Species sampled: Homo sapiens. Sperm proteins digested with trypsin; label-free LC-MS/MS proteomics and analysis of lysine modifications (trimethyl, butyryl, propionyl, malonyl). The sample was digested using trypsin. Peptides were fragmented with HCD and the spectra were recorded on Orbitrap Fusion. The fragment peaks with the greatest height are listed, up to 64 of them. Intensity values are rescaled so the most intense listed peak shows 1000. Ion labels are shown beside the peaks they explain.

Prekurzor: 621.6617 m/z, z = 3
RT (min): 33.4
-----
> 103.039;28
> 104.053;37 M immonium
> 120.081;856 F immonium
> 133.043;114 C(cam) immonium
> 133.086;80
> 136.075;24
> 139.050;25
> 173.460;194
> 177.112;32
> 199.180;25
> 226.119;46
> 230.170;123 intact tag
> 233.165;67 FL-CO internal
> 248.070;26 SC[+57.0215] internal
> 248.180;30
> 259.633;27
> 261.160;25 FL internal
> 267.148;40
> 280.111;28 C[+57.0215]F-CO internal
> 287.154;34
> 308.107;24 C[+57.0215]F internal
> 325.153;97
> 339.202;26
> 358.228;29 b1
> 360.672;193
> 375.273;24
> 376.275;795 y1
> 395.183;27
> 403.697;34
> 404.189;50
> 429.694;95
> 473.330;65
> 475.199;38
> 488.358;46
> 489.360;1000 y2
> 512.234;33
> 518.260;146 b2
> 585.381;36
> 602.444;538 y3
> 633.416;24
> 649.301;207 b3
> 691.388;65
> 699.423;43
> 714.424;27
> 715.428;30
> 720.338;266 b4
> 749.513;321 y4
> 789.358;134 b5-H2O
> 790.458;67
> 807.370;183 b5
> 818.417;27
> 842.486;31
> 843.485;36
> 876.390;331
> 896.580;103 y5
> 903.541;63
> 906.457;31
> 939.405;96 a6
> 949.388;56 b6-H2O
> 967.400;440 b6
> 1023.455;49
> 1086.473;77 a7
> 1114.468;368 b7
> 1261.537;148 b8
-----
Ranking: {"[+229.1629]-QC[+57.0215]MASC[+57.0215]FFLLK[+229.1629]": "99%"}
Modifications: a TMT 6/10/11-plex tag on the N-terminus, carbamidomethylation on C2, carbamidomethylation on C6 and a TMT 6/10/11-plex tag on K11
Elemental formula: C78[13C]8H137N17[15N]2O20S3
Monoisotopic mass: 1861.9658 Da
Bonds covered: 10 of 10
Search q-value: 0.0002
Precursor neutral mass: 1861.963 Da
Order not shown by the fragments: none